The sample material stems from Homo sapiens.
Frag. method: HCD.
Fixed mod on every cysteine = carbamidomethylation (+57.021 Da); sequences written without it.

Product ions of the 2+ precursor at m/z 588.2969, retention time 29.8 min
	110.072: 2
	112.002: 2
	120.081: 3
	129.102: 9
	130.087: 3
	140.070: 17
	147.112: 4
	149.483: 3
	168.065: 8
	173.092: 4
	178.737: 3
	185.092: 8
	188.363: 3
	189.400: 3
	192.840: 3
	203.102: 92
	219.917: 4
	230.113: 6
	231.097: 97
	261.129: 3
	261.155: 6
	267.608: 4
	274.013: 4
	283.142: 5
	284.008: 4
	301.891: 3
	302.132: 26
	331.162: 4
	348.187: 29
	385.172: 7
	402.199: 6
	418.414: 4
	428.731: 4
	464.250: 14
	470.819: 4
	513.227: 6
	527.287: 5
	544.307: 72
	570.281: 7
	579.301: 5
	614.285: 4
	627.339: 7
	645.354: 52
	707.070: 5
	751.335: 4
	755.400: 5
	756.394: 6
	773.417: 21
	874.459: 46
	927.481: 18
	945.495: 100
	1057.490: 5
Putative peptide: TEATQTPVSNK
Assignment confidence: very strong
Monoisotopic mass: 1174.5830 Da
Mass error: -3.2 ppm
Cleavages seen: 8 of 10
Protein's organism: Homo sapiens
Precursor neutral mass: 1174.579 Da
Residues whose order the peaks leave open: T1-E2, P7-V8
Assigned peaks:
147.112	y1 +K
261.155	y2 +N
348.187	y3 +S
544.307	y5 +PV
645.354	y6 +T
773.417	y7 +Q
874.459	y8 +T
945.495	y9 +A
231.097	b2 +TE
302.132	b3 +A
129.102	y1-H2O
130.087	y1-NH3
331.162	y3-NH3
627.339	y6-H2O
755.400	y7-H2O
428.731	y8-H2O^2
927.481	y9-H2O
464.250	y9-H2O^2
385.172	b4-H2O
513.227	b5-H2O
203.102	a2
173.092	int. AT
230.113	int. TQ
402.199	int. ATQT